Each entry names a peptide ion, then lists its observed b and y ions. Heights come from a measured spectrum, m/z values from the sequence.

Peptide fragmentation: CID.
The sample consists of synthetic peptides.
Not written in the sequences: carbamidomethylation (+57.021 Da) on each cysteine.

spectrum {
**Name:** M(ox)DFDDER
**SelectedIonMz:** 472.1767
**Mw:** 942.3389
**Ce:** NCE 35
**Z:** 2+
ProductMz       int Annotation
  175.119      0.42        y1
  263.070      0.25        b2
  304.162      1.00        y2
  341.146      0.05      y5^2
  398.659      0.03      y6^2
  410.138      0.40        b3
  419.188      0.32        y3
  525.165      0.51        b4
  534.215      0.54        y4
  640.192      0.75        b5
  681.284      0.70        y5
  769.234      0.14        b6
  796.311      0.28        y6
}

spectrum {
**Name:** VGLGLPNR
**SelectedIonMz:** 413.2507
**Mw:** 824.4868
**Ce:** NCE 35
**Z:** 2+
ProductMz       int Annotation
  157.097      0.05        b2
  175.119      0.07        y1
  250.153      0.01      y4^2
  270.181      0.15        b3
  289.162      0.01        y2
  327.203      0.11        b4
  335.206      0.35      y6^2
  363.716      0.04      y7^2
  386.215      1.00        y3
  440.287      0.54        b5
  499.299      0.16        y4
  537.340      0.06        b6
  556.320      0.60        y5
  651.382      0.06        b7
  669.404      0.13        y6
  726.426      0.13        y7
}

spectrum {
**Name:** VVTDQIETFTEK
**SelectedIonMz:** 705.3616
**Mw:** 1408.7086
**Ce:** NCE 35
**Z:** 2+
ProductMz       int Annotation
  199.144      0.01        b2
  276.155      0.03        y2
  300.192      0.05        b3
  377.203      0.19        y3
  415.219      0.06        b4
  434.227      0.01      y7^2
  498.256      0.07      y8^2
  524.271      0.18        y4
  543.277      0.12        b5
  555.769      0.02      y9^2
  606.293      0.51     y10^2
  625.319      0.35        y5
  656.361      0.37        b6
  754.362      0.79        y6
  785.404      0.14        b7
  867.446      0.45        y7
  886.452      0.08        b8
  995.504      0.22        y8
 1033.520      0.11        b9
 1110.531      0.25        y9
 1134.568      0.03       b10
 1211.579      1.00       y10
 1263.610      0.04       b11
 1310.647      0.01       y11
}

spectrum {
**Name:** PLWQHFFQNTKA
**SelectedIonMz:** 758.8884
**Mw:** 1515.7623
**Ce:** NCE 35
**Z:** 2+
ProductMz       int Annotation
  211.144      0.01        b2
  218.150      0.01        y2
  319.198      0.02        y3
  397.223      0.06        b3
  405.208      0.01      b6^2
  428.222      0.01      y7^2
  433.241      0.05        y4
  496.751      0.03      y8^2
  525.282      0.11        b4
  542.772      0.03      b8^2
  560.780      0.02      y9^2
  561.299      0.05        y5
  599.793      0.07      b9^2
  650.317      0.16     b10^2
  653.820      0.42     y10^2
  662.341      0.13        b5
  708.367      0.17        y6
  710.362      0.06     y11^2
  714.365      1.00     b11^2
  809.409      0.16        b6
  855.436      0.17        y7
  956.478      0.15        b7
  992.495      0.32        y8
 1084.536      0.17        b8
 1120.553      0.08        y9
 1198.579      0.11        b9
 1299.627      0.13       b10
 1306.633      0.07       y10
 1419.717      0.01       y11
}

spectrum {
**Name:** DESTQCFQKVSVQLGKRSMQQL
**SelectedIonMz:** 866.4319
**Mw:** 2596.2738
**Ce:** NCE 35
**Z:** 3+
ProductMz       int Annotation
  245.077      0.02        b2
  260.160      0.02        y2
  332.109      0.04        b3
  388.219      0.02        y3
  433.157      0.02        b4
  445.747      0.02      y7^2
  474.258      0.04      y8^2
  519.260      0.01        y4
  530.800      0.06      y9^2
  561.215      0.05        b5
  562.737      0.02      b9^2
  594.830      0.07     y10^2
  606.292      0.03        y5
  612.272      0.04     b10^2
  644.364      0.08     y11^2
  655.788      0.07     b11^2
  687.880      0.15     y12^2
  705.322      0.04     b12^2
  721.246      0.06        b6
  737.414      0.18     y13^2
  762.393      0.25        y6
  769.351      0.05     b13^2
  801.461      0.38     y14^2
  825.893      0.08     b14^2
  865.491      0.01     y15^2
  868.314      0.01        b7
  890.488      0.11        y7
  918.451      0.02     b16^2
  939.025      0.44     y16^2
  947.509      0.53        y8
  996.373      0.14        b8
  996.502      0.14     b17^2
 1019.040      1.00     y17^2
 1040.018      0.04     b18^2
 1060.593      0.27        y9
 1083.070      0.39     y18^2
 1105.538      0.21     b19^2
 1124.468      0.07        b9
 1133.593      0.31     y19^2
 1169.568      0.43     b20^2
 1177.109      0.41     y20^2
 1188.652      0.17       y10
 1223.536      0.10       b10
 1233.597      0.02     b21^2
 1241.631      0.01     y21^2
 1287.720      0.05       y11
 1310.568      0.05       b11
 1374.752      0.08       y12
 1409.637      0.05       b12
 1473.821      0.02       y13
 1537.695      0.02       b13
 1601.916      0.01       y14
 1650.779      0.01       b14
 1707.801      0.01       b15
 1729.974      0.01       y15
 1835.896      0.01       b16
}

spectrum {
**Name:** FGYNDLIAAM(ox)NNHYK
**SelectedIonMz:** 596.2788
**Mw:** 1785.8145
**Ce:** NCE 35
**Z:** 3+
ProductMz       int Annotation
  205.097      0.05        b2
  224.121      0.01      y3^2
  281.143      0.01      y4^2
  310.176      0.03        y2
  338.164      0.01      y5^2
  368.160      0.02        b3
  411.682      0.01      y6^2
  447.200      0.04      y7^2
  447.235      0.04        y3
  482.719      0.10      y8^2
  539.261      0.12      y9^2
  561.278      0.05        y4
  653.316      0.14     y11^2
  675.321      0.04        y5
  710.314      0.28        b6
  710.338      0.28     y12^2
  739.330      0.03     b13^2
  791.870      0.50     y13^2
  820.380      1.00     y14^2
  820.862      1.00     b14^2
  822.356      0.06        y6
  823.398      0.04        b7
  893.393      0.05        y7
  894.436      0.04        b8
  964.431      0.08        y8
  965.473      0.04        b9
 1077.515      0.02        y9
 1112.508      0.01       b10
 1190.599      0.01       y10
 1226.551      0.01       b11
 1340.594      0.01       b12
 1419.669      0.01       y12
 1477.653      0.01       b13
}